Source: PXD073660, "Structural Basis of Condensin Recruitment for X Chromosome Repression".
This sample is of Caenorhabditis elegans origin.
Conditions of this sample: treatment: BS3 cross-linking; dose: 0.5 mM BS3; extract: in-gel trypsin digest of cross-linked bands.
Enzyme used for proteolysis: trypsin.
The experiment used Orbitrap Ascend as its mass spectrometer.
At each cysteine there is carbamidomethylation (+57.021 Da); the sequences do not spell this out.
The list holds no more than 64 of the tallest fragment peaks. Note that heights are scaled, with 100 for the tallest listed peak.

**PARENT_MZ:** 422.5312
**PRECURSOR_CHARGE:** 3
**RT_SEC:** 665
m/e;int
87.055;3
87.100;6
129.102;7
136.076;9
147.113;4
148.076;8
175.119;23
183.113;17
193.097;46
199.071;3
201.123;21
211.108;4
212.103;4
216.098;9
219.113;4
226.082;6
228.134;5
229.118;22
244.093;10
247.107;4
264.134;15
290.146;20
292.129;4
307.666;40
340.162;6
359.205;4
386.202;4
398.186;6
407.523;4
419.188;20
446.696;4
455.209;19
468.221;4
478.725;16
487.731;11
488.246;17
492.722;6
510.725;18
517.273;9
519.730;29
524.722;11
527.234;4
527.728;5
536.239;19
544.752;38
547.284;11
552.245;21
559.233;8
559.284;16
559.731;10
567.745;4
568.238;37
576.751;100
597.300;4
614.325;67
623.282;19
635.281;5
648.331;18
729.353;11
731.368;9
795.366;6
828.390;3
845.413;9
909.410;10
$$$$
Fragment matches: 175.119 y1; 290.146 y2; 419.188 y3; 547.284 y4; 648.331 y5; 795.366 y6; 398.186 y6(2+); 909.410 y7; 455.209 y7(2+); 519.730 y8(2+); 576.751 y9(2+); 228.134 b2; 731.368 y6-CH4SO; 845.413 y7-CH4SO; 446.696 y7-NH3(2+); 487.731 y8-CH4SO(2+); 510.725 y8-H2O(2+); 544.752 y9-CH4SO(2+); 567.745 y9-H2O(2+); 568.238 y9-NH3(2+); 211.108 b2-NH3; 87.055 N immonium
Match: INENM[Oxidation]TKEDR
Conf.: 99%
Calculated mass: 1264.5718 Da
Precursor error: +0.0 ppm
Explained intensity: 44%
Bonds covered: 9 of 9
Taxon: Caenorhabditis elegans